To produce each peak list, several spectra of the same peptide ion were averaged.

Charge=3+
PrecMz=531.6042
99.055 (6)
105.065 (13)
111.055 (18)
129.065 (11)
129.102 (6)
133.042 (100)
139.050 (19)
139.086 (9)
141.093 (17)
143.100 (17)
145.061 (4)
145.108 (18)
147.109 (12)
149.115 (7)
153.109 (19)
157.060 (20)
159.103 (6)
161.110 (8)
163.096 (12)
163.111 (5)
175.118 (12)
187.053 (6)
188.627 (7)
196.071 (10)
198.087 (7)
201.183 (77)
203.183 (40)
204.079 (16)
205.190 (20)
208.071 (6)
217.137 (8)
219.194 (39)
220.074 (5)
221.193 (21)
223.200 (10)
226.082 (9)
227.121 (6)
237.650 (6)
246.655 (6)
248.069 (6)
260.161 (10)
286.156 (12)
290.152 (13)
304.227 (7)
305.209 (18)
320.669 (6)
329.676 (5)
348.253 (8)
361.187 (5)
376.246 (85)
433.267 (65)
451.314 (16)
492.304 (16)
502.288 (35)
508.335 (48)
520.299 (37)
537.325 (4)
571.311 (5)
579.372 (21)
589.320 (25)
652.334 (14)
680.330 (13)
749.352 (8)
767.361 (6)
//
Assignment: (itraq8)-AGSC(cam)SSC(cam)AGK(itraq8)
Match confidence: 99%
Molecular formula: C49[13C]14H109N19[15N]2O22S2
Theoretical neutral mass: 1591.7908 Da
Order not shown by the fragments: S6-C7
Identified fragments: {"immonium C(cam)": 133.042, "whole tag": 305.209, "a1": 348.253, "b1": 376.246, "b2": 433.267, "y1": 451.314, "a3": 492.304, "b3-H2O": 502.288, "y2": 508.335, "b3": 520.299, "y3": 579.372, "a4": 652.334, "b4": 680.330, "b5-H2O": 749.352, "b5": 767.361}

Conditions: The sample was sourced from Arabidopsis thaliana. For these spectra the fragmentation method was HCD.